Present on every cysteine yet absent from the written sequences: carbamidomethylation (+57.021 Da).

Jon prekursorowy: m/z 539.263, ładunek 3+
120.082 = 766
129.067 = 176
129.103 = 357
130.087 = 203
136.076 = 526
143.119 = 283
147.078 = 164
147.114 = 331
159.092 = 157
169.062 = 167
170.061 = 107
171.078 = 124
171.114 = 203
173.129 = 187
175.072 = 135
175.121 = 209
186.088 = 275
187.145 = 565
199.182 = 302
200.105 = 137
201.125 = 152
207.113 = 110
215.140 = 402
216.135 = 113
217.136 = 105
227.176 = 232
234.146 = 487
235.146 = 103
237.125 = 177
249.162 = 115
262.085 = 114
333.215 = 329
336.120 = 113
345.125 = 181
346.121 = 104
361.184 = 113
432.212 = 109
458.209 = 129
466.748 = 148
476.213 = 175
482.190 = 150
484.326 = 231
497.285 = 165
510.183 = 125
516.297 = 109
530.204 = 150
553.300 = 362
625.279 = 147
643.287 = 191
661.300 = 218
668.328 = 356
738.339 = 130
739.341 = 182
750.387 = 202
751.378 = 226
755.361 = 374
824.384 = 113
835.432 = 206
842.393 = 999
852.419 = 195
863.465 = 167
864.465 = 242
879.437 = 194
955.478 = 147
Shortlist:
  GQCTTLISSN(deam)GYVSK (99%)
Modifications: deamidation on N10
Molecular formula: C67H110N18O26S
Calculated mass: 1614.7559 Da
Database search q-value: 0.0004
Organism: Equus caballus
Precursor neutral mass: 1614.767 Da
Peak identities: {"y1-H2O": 129.103, "y1-NH3": 130.087, "immonium Y": 136.076, "y1": 147.114, "b2-NH3": 169.062, "b2": 186.088, "y2-H2O": 216.135, "y2": 234.146, "y3": 333.215, "internal N(deam)GY": 336.120, "b3": 346.121, "b5-H2O": 530.204, "y5": 553.300, "b6-H2O": 643.287, "b6": 661.300, "y6": 668.328, "y7-NH3": 738.339, "y7": 755.361, "y8-H2O": 824.384, "y8": 842.393, "y9": 955.478}

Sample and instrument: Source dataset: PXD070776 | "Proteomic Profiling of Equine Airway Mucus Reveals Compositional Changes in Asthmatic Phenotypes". The sample was sourced from Equus caballus. The sample: material: airway mucus from bronchoalveolar lavage fluid; extract: Alcian Blue precipitated mucus pellet, FASP tryptic digest. The digestion used trypsin. Instrument: Q Exactive HF (fragmentation by HCD).